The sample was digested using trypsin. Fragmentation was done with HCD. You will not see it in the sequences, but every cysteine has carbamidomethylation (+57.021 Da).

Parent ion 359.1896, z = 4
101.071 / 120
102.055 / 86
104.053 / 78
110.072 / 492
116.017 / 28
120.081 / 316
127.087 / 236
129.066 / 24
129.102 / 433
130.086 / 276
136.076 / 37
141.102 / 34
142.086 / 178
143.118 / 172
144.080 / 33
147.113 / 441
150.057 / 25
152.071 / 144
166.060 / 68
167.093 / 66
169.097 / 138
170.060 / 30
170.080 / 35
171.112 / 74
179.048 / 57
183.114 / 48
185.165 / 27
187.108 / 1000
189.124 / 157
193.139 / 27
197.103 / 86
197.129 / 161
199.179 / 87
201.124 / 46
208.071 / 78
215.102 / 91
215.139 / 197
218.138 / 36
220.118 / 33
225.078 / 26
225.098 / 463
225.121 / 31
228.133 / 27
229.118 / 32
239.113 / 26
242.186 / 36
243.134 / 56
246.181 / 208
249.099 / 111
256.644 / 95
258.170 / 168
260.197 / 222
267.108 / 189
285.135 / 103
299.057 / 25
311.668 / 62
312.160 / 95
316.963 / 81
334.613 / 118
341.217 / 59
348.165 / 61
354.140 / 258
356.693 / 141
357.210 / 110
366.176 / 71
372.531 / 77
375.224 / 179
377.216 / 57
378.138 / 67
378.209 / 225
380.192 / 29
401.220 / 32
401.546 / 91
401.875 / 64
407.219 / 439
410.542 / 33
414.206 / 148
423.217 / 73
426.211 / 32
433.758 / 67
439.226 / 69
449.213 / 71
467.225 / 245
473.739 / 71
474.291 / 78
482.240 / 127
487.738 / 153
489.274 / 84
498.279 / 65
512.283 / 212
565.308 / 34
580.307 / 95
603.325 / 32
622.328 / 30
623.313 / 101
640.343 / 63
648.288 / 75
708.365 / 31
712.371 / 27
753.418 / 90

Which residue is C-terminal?
K, that is, lysine.

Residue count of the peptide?
12 residues in total.

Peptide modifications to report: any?
No reportable modification.

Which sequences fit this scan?
DVSHEIIQHEVK
How sure: firm

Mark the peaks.
ion	m/z
y1	147.113
y2	246.181
y3	375.224
y4	512.283
y4^2+	256.644
y5	640.343
y6	753.418
y6^2+	377.216
y7^2+	433.758
y8^2+	498.279
y9^3+	378.209
y10^3+	407.219
b2	215.102
y1-H2O	129.102
y1-NH3	130.086
y3-H2O	357.210
y5-H2O	622.328
y5-NH3	623.313
y5-H2O^2+	311.668
y5-NH3^2+	312.160
y8-H2O^2+	489.274
a2	187.108
int. HEV-H2O	348.165
int. SHE	354.140
int. HEV	366.176
int. HEI	380.192
int. SHEI	467.225
Q immonium	101.071
E immonium	102.055
H immonium	110.072

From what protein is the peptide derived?
E3 ubiquitin-protein ligase RBBP6 (RBBP6, Q7Z6E9), residues 1379 to 1390.